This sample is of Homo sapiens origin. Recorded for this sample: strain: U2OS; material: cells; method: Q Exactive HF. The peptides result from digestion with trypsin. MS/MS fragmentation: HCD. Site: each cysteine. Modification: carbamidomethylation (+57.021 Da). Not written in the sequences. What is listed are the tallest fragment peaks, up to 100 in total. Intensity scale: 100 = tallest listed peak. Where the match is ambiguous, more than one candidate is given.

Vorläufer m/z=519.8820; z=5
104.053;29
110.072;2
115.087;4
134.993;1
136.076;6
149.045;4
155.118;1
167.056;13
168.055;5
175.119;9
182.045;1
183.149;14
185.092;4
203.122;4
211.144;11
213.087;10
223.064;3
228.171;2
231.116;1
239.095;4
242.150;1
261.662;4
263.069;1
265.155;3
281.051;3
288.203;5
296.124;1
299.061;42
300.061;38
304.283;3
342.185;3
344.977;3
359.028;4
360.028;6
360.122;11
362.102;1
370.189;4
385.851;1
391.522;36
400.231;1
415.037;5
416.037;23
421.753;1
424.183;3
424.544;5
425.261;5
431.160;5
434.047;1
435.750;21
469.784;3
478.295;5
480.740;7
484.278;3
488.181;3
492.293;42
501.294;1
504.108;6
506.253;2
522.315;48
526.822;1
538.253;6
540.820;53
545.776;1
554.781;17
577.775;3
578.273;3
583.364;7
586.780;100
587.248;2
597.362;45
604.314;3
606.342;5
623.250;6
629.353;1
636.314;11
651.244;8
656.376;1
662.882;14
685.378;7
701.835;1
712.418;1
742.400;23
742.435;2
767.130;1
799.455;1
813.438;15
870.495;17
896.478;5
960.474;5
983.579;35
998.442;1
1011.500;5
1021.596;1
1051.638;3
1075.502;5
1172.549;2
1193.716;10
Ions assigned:
175.12 y1 +R
288.20 y2 +I
425.26 y3 +H
522.32 y4 +P
261.66 y4++
685.38 y5 +Y
742.40 y6 +G
813.44 y7 +A
960.47 y8 +M[+15.9949]
480.74 y8++
1075.50 y9 +D
538.25 y9++
1172.55 y10 +P
586.78 y10++
391.52 y10+++
636.31 y11++ +V
424.54 y11+++
701.84 y12++ +M
501.29 b4
629.35 b5 +Q
742.44 b6 +L
799.46 b7 +G
400.23 b7++
870.50 b8 +A
435.75 b8++
983.58 b9 +L
492.29 b9++
540.82 b10++ +P
1193.72 b11 +L
597.36 b11++
662.88 b12++ +M
712.42 b13++ +V
896.48 y8-CH4SO
1011.50 y9-CH4SO
506.25 y9-CH4SO++
554.78 y10-CH4SO++
577.78 y10-H2O++
604.31 y11-CH4SO++
183.15 int LP-CO
185.09 int PD-CO
203.12 int MV-CO
211.14 int LP
213.09 int PD
231.12 int MV
242.15 int LQ
263.07 int DM[+15.9949]
342.19 int PLM
360.12 int PDM[+15.9949]
431.16 int PDM[+15.9949]A
488.18 int PDM[+15.9949]AG
651.24 int PDM[+15.9949]AGY
104.05 M immonium
110.07 H immonium
136.08 Y immonium
578.27 y10-H2O++ iso1
Candidates:
* LHHLQLGALPLMVPDM[+15.9949]AGYPHIR (prob. 99%)
Calculated mass: 2594.3614 Da
Precursor error: +4.7 ppm
Intensity explained: 75%
Source protein: E3 ubiquitin-protein ligase Arkadia (RNF111, Q6ZNA4)
Protein positions: 839-861
Organism: Homo sapiens
Precursor neutral mass: 2594.374 Da